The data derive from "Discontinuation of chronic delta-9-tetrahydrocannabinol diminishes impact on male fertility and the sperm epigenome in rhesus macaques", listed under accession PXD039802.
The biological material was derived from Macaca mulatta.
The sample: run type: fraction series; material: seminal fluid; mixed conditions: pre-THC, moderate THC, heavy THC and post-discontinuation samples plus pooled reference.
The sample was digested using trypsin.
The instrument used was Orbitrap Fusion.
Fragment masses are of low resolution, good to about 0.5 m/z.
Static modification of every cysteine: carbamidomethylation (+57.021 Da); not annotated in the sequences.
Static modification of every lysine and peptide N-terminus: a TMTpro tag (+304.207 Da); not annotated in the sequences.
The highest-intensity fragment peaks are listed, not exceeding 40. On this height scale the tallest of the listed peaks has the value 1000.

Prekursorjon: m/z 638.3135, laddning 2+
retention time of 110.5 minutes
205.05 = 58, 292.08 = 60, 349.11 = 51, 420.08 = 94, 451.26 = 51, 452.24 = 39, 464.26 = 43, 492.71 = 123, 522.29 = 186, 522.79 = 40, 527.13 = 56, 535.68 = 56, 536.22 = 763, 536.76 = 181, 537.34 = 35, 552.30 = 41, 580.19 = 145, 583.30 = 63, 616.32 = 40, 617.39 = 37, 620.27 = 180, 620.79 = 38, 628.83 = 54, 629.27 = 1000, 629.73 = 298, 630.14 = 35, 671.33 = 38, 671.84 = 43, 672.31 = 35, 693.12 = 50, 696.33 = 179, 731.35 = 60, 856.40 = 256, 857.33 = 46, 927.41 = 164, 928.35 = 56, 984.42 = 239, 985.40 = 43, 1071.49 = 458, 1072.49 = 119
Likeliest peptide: FMLCAGSW 0.99
Calculated mass: 1274.6112 Da
Mass error: +0.9 ppm
Matched intensity: 56%
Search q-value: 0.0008
Cleavage: one end was not made by the enzyme
Stretches of unproven order: none
Peak assignments:
205.05 = 58 y1, 292.08 = 60 y2, 349.11 = 51 y3, 420.08 = 94 y4, 451.26 = 51 ?, 452.24 = 39 b1, 464.26 = 43 ?, 492.71 = 123 ?, 522.29 = 186 ?, 522.79 = 40 ?, 527.13 = 56 ?, 535.68 = 56 ?, 536.22 = 763 ?, 536.76 = 181 ?, 537.34 = 35 ?, 552.30 = 41 ?, 580.19 = 145 y5, 583.30 = 63 b2, 616.32 = 40 ?, 617.39 = 37 ?, 620.27 = 180 ?, 620.79 = 38 ?, 628.83 = 54 ?, 629.27 = 1000 precursor-18(2+), 629.73 = 298 ?, 630.14 = 35 ?, 671.33 = 38 ?, 671.84 = 43 ?, 672.31 = 35 ?, 693.12 = 50 y6, 696.33 = 179 b3, 731.35 = 60 ?, 856.40 = 256 b4, 857.33 = 46 b4 13C, 927.41 = 164 b5, 928.35 = 56 b5 13C, 984.42 = 239 b6, 985.40 = 43 b6 13C, 1071.49 = 458 b7, 1072.49 = 119 b7 13C